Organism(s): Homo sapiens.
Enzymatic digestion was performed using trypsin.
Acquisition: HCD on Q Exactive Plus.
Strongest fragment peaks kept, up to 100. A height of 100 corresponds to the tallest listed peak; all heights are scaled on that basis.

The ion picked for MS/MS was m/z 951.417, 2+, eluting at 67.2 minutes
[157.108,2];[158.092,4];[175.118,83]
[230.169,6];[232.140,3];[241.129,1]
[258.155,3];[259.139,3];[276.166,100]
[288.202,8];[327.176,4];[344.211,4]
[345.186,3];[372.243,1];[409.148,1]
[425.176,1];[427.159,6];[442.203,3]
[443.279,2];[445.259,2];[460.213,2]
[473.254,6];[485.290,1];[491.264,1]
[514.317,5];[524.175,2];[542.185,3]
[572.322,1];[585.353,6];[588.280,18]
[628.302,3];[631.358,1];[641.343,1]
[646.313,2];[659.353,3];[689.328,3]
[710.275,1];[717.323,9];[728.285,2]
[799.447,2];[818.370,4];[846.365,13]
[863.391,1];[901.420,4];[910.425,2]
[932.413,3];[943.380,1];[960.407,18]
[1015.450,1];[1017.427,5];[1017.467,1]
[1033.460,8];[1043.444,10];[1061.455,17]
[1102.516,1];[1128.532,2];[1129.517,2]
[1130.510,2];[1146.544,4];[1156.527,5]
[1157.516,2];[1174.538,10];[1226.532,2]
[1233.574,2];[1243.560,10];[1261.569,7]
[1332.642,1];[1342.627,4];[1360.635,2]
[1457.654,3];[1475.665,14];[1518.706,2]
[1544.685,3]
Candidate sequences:
* [+229.1629]-NEDEENTLSVDC[+47.9847]TR | highly likely, 90%
Modifications: a TMT 6/10/11-plex tag on the N-terminus and trioxidation on C12
Monoisotopic mass: 1900.8159 Da
Cleavages seen: 13 of 13
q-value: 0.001
Protein match: Cell division control protein 45 homolog (CDC45, O75419)
Fragment matches:
- 157.11: y1-H2O
- 158.09: y1-NH3
- 175.12: y1
- 230.17: tag ion
- 258.16: y2-H2O
- 259.14: y2-NH3
- 276.17: y2
- 344.21: b1
- 409.15: y3-H2O
- 427.16: y3
- 445.26: a2
- 473.25: b2
- 524.18: y4-H2O
- 542.19: y4
- 588.28: b3
- 689.33: a4
- 710.28: y6-H2O
- 717.32: b4
- 728.29: y6
- 818.37: a5
- 846.37: b5
- 932.41: a6
- 943.38: b6-NH3
- 960.41: b6
- 1033.46: a7
- 1043.44: b7-H2O
- 1061.46: b7
- 1146.54: a8
- 1156.53: b8-H2O
- 1157.52: b8-NH3
- 1174.54: b8
- 1233.57: a9
- 1243.56: b9-H2O
- 1261.57: b9
- 1332.64: a10
- 1342.63: b10-H2O
- 1360.64: b10
- 1457.65: b11-H2O
- 1475.67: b11